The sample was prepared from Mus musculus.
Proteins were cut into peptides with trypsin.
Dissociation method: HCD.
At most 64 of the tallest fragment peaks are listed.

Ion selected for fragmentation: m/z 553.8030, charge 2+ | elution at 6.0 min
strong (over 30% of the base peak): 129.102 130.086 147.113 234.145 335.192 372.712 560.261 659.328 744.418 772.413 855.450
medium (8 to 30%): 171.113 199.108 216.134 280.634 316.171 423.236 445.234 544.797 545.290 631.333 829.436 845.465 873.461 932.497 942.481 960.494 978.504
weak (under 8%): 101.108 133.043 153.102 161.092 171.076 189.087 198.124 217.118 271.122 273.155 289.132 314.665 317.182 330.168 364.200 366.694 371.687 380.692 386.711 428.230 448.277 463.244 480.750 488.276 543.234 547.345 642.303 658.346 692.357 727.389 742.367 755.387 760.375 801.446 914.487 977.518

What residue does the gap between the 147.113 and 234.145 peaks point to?
The spacing of 87.032 matches serine (S), whose residue mass is 87.032.

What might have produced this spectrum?
C[+57.0215]KRDVITSK
How sure: secure
Lower-ranked matches: -

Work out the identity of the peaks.
imm K = 101.108, y1-H2O = 129.102, y1-NH3 = 130.086, a1 = 133.043, y1 = 147.113, TS-CO internal = 161.092, TS-H2O internal = 171.076, TS internal = 189.087, y2-H2O = 216.134, y2-NH3 = 217.118, y2 = 234.145, b2-H2O = 271.122, b4(2+) = 280.634, b2 = 289.132, y3-H2O = 317.182, b5(2+) = 330.168, y3 = 335.192, b6(2+) = 386.711, b7-H2O(2+) = 428.230, b3 = 445.234, y4 = 448.277, b8(2+) = 480.750, b4-NH3 = 543.234, precursor-H2O(2+) = 544.797, precursor-NH3(2+) = 545.290, y5 = 547.345, b4 = 560.261, a5 = 631.333, b5-NH3 = 642.303, b5 = 659.328, a6 = 744.418, b6-NH3 = 755.387, b6 = 772.413, y7-NH3 = 801.446, a7 = 845.465, b7-H2O = 855.450, b7 = 873.461, a8 = 932.497, b8-H2O = 942.481, b8 = 960.494